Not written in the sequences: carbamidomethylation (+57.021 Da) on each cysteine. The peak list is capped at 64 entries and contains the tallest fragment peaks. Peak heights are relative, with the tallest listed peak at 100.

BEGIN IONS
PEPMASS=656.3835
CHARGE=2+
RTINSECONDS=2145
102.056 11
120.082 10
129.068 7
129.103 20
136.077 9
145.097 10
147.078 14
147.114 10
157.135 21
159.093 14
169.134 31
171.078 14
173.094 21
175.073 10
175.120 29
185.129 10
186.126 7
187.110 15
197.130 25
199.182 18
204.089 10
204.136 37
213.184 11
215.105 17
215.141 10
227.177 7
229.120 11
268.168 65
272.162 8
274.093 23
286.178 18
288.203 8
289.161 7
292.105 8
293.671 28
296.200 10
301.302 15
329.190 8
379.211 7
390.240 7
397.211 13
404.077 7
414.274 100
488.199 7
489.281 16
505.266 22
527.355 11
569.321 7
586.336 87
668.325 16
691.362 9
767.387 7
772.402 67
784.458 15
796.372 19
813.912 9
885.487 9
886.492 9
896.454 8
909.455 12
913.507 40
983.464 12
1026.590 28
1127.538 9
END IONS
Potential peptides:
1) ATLLEEQLPLGK (very high)
Modifications: none
Molecular formula: C59H102N14O19
Calculated mass: 1310.7446 Da
Mass error: +6.0 ppm
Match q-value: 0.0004
Peaks accounted for:
102.056: immonium E
129.103: y1-H2O
145.097: a2
147.114: y1
173.094: b2
186.126: y2-H2O
187.110: y2-NH3
204.136: y2
268.168: b3-H2O
286.178: b3
414.274: y4
527.355: y5
784.458: y7
913.507: y8
1026.590: y9

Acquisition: The sample is from Homo sapiens. Recorded for this sample: material: explant culture medium; clinical group: normal (Collins grade 0-1); treatment: mechanical injury + TNF-alpha/IL-6/sIL-6R; dose: 60% strain impact; 25 ng/mL TNF-alpha + 50 ng/mL IL-6 + 250 ng/mL sIL-6R; time: pooled medium days 3-21; medium: low-glucose phenol red-free DMEM. Proteins were cut into peptides with trypsin. Acquisition: HCD on Q Exactive HF-X.